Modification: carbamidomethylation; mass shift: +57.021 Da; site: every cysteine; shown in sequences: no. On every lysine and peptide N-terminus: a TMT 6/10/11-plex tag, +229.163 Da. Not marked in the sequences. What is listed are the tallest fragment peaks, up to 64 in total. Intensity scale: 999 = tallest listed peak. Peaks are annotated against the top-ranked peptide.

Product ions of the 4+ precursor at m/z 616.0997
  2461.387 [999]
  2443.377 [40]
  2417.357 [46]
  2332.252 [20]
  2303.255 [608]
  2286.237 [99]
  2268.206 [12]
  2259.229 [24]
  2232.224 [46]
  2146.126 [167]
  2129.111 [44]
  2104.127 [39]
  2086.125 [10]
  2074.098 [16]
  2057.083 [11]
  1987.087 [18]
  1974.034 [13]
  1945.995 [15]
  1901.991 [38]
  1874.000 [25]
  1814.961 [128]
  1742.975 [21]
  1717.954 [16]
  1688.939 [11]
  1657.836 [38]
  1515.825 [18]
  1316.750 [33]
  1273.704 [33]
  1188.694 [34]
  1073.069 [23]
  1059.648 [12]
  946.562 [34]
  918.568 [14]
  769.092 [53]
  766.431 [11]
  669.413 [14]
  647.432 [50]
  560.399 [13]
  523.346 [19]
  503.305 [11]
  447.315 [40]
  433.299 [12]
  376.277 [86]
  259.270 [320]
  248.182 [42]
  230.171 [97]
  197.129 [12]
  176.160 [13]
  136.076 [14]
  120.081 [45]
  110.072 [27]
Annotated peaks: y1 (376.277), y2 (447.315), y3 (560.399), y4 (647.432), y9 (1273.704), y11 (1515.825), b4 (946.562), b5 (1059.648), b6 (1188.694), b7 (1316.750), b11 (1814.961), b12 (1901.991), b14 (2086.125), y5-H2O (766.431), a4 (918.568), a12 (1874.000), p (2461.387), immonium F (120.081), cleaved tag (230.171)
First choice: TKEEIEQFLTDSLAK with a sodium ion in place of a proton (+21.982 Da); the site is not settled
ID confidence: 0.90
Taxon: Bacillus subtilis; Measured neutral mass: 2460.370 Da

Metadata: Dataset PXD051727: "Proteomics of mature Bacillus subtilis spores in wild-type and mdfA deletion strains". This sample is of Bacillus subtilis PY79 origin. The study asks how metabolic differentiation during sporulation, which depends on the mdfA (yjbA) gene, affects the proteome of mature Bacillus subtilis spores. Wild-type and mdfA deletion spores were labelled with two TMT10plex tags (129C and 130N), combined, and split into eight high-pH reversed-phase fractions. The digesting enzyme was trypsin. Data acquired on Orbitrap Fusion.